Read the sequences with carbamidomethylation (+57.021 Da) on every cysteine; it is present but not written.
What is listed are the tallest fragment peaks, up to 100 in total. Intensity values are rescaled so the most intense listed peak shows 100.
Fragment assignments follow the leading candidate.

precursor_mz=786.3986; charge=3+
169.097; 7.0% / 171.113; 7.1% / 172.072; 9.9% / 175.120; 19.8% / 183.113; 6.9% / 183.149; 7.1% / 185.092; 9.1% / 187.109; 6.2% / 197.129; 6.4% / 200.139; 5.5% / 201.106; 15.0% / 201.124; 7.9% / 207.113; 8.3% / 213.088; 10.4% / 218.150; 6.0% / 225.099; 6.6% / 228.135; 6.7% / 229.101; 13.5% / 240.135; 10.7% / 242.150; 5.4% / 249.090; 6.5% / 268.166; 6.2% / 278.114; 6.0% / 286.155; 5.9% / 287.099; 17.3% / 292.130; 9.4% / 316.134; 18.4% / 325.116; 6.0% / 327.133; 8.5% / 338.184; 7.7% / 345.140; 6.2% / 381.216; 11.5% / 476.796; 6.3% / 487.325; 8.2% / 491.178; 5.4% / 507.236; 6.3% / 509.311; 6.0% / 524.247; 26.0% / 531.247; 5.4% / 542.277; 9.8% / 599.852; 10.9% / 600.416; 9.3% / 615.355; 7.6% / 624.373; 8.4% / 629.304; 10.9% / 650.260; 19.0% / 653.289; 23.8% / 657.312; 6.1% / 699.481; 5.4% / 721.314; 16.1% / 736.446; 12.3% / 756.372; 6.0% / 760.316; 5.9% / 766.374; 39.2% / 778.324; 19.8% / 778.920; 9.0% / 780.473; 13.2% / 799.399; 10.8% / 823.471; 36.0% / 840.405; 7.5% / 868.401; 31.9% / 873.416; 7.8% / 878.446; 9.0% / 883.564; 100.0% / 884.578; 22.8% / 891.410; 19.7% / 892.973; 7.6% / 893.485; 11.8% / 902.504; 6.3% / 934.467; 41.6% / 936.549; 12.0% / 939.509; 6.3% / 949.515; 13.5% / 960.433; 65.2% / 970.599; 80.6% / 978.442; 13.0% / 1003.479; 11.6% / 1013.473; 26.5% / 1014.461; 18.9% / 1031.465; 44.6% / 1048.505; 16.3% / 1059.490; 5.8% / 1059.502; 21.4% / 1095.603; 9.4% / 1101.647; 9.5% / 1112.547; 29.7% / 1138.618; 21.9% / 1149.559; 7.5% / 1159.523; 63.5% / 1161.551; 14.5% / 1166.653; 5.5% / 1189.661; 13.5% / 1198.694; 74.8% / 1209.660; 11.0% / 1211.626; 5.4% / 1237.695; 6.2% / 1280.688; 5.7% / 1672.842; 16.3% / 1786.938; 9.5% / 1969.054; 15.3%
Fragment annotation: 218.150 y2+ +AK, 381.216 y3+ +Y, 736.446 y6+ +AIK[+43.0058], 823.471 y7+ +S, 936.549 y8+ +L, 1138.618 y10+ +DS, 1209.660 y11+ +A, 1280.688 y12+ +A, 939.509 y19++, 249.090 b2+ +TM[+15.9949], 650.260 b6+, 721.314 b7+ +A, 778.324 b8+ +G, 891.410 b9+ +L, 978.442 b10+ +S, 200.139 y2-H2O+, 201.124 y2-NH3+, 902.504 y18-NH3++, 185.092 b2-CH4SO+, 760.316 b8-H2O+, 960.433 b10-H2O+, 1059.502 b11-H2O+, 292.130 a3+, 242.150 GIA internal, 345.140 AADS internal
Match: TM[+15.9949]ACGIAGLSVAADSLSAIK[+43.0058]YAK
Certainty: strong
Alternatives: -
Modified residues: oxidation on M2 and carbamylation on K20 | Molecular formula: C100H169N27O34S2 | Theoretical neutral mass: 2356.1767 Da | Mass error: -1.1 ppm | Matched intensity: 23% | Backbone bonds with an ion: 15 of 22 | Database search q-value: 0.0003 | Precursor neutral mass: 2356.174 Da | Order not shown by the fragments: T1-M2, A3-C4, G5-I6, D14-S15, A18-K20, A22-K23

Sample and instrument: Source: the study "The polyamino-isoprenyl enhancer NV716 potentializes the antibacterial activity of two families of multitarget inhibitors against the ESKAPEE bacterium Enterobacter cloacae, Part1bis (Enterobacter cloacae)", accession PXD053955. Source organism: Enterobacter cloacae. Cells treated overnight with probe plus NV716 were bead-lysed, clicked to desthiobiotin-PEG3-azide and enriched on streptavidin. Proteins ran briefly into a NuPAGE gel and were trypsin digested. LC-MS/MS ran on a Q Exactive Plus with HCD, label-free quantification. Recorded for this sample: strain: ATCC 23355; material: cell lysate; extract: streptavidin enrichment of click-labelled proteins. The proteins were cleaved with trypsin. These spectra were measured on Q Exactive Plus. Fragments with a clear isotope pattern were recalculated as singly charged ions.